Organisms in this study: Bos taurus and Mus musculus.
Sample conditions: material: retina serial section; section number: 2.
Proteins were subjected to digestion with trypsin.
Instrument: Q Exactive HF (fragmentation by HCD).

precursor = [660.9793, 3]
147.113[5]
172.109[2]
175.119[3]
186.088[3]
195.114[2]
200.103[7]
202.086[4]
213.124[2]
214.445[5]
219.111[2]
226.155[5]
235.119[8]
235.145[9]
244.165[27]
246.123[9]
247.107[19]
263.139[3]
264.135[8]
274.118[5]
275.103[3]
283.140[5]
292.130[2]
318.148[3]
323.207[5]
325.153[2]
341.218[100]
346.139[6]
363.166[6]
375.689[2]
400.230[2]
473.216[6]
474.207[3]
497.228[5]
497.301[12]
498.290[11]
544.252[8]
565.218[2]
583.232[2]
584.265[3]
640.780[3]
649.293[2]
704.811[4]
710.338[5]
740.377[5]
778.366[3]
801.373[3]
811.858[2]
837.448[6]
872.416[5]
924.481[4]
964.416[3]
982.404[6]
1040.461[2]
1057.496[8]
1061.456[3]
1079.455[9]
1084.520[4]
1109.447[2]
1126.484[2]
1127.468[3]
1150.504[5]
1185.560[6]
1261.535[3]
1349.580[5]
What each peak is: y3 = 341.22 | y2 = 244.17 | a2 = 264.14 | b5-H2O = 544.25 | internal PH = 235.12 | internal AQ = 200.10 | b3-NH3 = 346.14 | b3 = 363.17 | b4-H2O = 473.22 | y8 = 837.45 | y11 = 1185.56 | y3-H2O = 323.21 | b2-H2O = 274.12 | y13^2 = 710.34 | internal PGQ = 283.14 | y2-H2O = 226.16 | y1 = 147.11 | y10 = 1084.52 | y9 = 924.48 | b13-H2O^2 = 704.81 | b10-NH3 = 1127.47 | b2-NH3 = 275.10 | b7-H2O = 778.37 | y15-NH3^2 = 801.37 | internal GQ = 186.09 | b12-H2O^2 = 640.78 | b15-H2O^2 = 811.86 | internal PHTC(cam)S = 583.23 | internal AQ-CO = 172.11 | b10-H2O = 1126.48 | internal PP = 195.11 | b2 = 292.13
Peptide matches:
* QYAQAPHTC(cam)SPGQVDPPK (almost certain)
Monoisotopic mass: 1979.9160 Da | Precursor mass error: +0.1 ppm | Backbone bonds with an ion: 10 of 17 | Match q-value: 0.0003 | Organism: Mus musculus | Observed mass: 1979.916 Da | Order not fixed by the main ion series: Q1-Y2, Q4-A5, P6-H7, P11-D15